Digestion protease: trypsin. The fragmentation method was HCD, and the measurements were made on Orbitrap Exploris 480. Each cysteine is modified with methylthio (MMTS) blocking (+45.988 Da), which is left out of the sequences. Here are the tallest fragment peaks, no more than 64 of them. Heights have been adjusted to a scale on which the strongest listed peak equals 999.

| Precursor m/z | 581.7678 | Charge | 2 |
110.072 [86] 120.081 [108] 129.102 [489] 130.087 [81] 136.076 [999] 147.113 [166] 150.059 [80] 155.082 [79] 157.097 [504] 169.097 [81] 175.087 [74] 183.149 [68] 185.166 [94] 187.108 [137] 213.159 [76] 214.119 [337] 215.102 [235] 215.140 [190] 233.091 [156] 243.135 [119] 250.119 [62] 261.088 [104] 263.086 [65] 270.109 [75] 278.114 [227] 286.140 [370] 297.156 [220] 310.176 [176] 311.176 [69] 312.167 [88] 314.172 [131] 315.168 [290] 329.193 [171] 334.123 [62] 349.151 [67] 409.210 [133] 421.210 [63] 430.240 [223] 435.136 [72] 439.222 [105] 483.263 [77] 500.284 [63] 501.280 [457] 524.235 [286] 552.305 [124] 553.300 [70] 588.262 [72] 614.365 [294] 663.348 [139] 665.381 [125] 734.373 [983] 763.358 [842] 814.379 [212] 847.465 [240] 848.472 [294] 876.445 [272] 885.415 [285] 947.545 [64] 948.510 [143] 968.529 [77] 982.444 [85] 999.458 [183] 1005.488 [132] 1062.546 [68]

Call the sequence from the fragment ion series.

The precursor, m/z 581.7678 with charge state 2+, has neutral mass 1161.521 Da.

y series, read from the C-terminus, starting from water plus a proton (19.018):
y1 147.113: +128.095 = K
y2 310.176: +163.063 = Y
y3 439.222: +129.046 = E
y4 552.305: +113.083 = L/I
y5 665.381: +113.076 = L/I
y6 814.379: +148.998 = C(+45.99)
y7 885.415: +71.036 = A
y8 999.458: +114.043 = N
From: last y ion; to: whole peptide (MH+); difference: 163.07 = Y

b ladder, read from the N-terminal end, beginning with a proton (1.007):
b2 278.114: +277.107 = tentatively C(+45.99) + K, or N + Y, order unknown
b3 349.151: +71.037 = A

We match the spectrum to YNACILEYK, calculated mass 1161.520 Da. These steps cannot tell L from I.

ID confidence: 0.99
Annotation:
129.102  y1-H2O
130.087  y1-NH3
136.076  Imm-Y
147.113  y1
250.119  a2
261.088  b2-NH3
278.114  b2
310.176  y2
334.123  int(ACI)
349.151  b3
421.210  y3-H2O
439.222  y3
552.305  y4
665.381  y5
814.379  y6
885.415  y7
982.444  y8-NH3
999.458  y8
Likely interfering peptide: DVVLAYPEVR, charge 2, m/z 580.82; its peaks: b2 215.102, b3 314.172, y4 500.284, y5 663.348, y7 847.465